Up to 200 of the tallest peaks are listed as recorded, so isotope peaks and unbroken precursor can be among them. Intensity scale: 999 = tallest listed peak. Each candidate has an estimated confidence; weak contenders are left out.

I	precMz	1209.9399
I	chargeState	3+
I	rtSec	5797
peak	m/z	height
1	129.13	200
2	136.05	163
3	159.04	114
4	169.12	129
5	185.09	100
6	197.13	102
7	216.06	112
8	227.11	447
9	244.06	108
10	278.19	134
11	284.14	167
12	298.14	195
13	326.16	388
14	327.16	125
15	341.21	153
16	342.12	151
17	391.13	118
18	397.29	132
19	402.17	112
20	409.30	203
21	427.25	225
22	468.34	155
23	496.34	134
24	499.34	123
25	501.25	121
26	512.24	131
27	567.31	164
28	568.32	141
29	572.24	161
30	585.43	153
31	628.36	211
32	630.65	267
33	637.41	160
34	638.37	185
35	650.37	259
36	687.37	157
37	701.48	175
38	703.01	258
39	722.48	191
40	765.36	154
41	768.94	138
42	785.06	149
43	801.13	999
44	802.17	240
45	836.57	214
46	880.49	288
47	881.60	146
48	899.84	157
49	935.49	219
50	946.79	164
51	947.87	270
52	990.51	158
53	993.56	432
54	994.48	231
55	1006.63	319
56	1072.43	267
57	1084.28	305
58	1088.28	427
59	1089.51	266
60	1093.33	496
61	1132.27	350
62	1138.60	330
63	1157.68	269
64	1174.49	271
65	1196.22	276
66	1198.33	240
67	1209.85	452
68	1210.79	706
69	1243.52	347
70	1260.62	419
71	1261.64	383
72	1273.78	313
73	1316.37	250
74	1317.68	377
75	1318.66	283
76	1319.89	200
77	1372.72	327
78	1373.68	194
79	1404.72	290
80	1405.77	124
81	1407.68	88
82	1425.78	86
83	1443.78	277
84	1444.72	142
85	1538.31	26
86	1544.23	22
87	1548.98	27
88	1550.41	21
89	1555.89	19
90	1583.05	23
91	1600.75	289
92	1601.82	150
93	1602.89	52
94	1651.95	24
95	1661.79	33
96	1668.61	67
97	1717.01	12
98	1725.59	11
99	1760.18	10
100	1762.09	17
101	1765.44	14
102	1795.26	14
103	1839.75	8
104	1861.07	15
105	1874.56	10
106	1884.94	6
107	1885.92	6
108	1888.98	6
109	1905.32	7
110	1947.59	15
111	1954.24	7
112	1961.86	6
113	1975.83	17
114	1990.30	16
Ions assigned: 278.19 [y2 +CR], 391.13 [y3 +I], 650.37 [y6 +SAT], 765.36 [y7 +D], 880.49 [y8 +D], 993.56 [y9 +L], 1260.62 [y12 +PGI], 1317.68 [y13 +G], 1404.72 [y14 +S], 703.01 [y14++], 1600.75 [y16 +PV], 801.13 [y16++], 836.57 [y17++ +A], 1093.33 [y22++], 185.09 [b2 +LA], 701.48 [b8], 1174.49 [b13], 1273.78 [b14 +V], 1372.72 [b15 +V], 1443.78 [b16 +A], 935.49 [b20++], 1084.28 [y22-H2O++], 1425.78 [b16-H2O], 1651.95 [b18-H2O], 881.60 [y8 M+1], 994.48 [y9 M+1], 1318.66 [y13 M+1], 1373.68 [b15 M+1], 1405.77 [y14 M+1], 1444.72 [b16 M+1], 1601.82 [y16 M+1]
Assignment: LASPSGSTSSGLEVVAPEVTSAPVSGPGILDDSATICR
Probability: 0.90
Formula: C153H255N41O58S | Precursor mass error: -0.2 ppm | Share of listed intensity explained: 39% | Protein's organism: Mus musculus | Order not shown by the fragments: L1-A2, S3-T8, S9-E13, P17-T20, P23-V24, P27-I29, S33-T35, C37-R38

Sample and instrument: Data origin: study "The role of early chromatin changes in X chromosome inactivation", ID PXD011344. Taxonomy: Mus musculus. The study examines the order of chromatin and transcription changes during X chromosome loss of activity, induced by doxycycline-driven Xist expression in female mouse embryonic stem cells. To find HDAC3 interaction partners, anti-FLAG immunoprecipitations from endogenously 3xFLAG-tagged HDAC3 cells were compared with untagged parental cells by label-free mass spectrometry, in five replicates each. Experimental condition: strain: TX1072 female embryonic stem cell line or derived clone; material: embryonic stem cell nuclear extract; extract: anti-FLAG immunoprecipitation, on-bead digest. Peptides were generated by digestion with trypsin. Spectra from Orbitrap Fusion, fragmentation method HCD. The fragment scans are low resolution (about ±0.5 m/z).